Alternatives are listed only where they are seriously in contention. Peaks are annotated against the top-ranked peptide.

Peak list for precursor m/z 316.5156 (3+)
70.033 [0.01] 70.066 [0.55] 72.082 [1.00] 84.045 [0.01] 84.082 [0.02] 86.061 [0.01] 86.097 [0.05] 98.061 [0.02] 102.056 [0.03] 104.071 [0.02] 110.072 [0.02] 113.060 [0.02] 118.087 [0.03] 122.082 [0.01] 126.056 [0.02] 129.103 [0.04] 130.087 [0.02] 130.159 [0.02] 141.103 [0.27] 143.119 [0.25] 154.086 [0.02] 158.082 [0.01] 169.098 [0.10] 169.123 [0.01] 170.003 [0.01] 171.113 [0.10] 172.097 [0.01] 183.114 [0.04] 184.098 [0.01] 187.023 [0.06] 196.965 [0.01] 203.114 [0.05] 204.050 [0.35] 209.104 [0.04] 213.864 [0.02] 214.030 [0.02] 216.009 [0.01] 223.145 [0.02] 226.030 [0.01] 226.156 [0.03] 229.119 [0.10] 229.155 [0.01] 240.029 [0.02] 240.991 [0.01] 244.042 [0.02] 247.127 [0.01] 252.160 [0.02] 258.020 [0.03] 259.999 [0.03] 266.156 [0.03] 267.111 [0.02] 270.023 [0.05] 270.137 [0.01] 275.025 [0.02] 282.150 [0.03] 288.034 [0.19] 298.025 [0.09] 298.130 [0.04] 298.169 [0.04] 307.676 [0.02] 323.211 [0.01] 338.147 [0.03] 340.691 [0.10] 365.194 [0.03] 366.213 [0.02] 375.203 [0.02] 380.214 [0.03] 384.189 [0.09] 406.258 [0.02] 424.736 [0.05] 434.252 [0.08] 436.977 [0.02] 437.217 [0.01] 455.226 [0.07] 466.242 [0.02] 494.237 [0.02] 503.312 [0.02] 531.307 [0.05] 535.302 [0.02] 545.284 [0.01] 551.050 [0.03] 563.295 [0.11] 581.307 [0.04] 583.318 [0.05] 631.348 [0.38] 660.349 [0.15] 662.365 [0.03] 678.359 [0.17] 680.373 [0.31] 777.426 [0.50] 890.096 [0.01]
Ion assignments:
118.09,y1 +V
247.13,y2 +E
384.19,y3 +H
455.23,y4 +A
583.32,y5 +K
680.37,y6 +P
340.69,y6^2
777.43,y7 +P
424.74,y8^2 +A
171.11,b2 +VA
229.12,y2-H2O
437.22,y4-H2O
662.37,y6-H2O
380.21,y7-H2O^2
143.12,a2
141.10,int. AP-CO
169.10,int. AP
209.10,int. AH
226.16,int. PK
267.11,int. HE
323.21,int. PPK
338.15,int. AHE
434.25,int. PKAH
466.24,int. KAHE
531.31,int. PPKAH
563.30,int. PKAHE
660.35,int. PPKAHE
70.07,imm(P)
72.08,imm(V)
84.05,imm(E-H2O)
84.08,imm(K-NH3)
102.06,imm(E)
110.07,imm(H)
Rank 1: VAPPKAHEV
Confidence: almost certain
Alternatives: nothing close
Precursor error: +1.4 ppm
Matched intensity: 64%
Cleavages seen: 8 of 8
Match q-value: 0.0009

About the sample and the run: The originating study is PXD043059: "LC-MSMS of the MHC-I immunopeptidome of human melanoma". The sample is from Homo sapiens. The sample: extract: MHC class I immunoprecipitated peptides. Keep in mind that nobody digested this sample with a protease before measuring it. MS/MS acquired on orbitrap.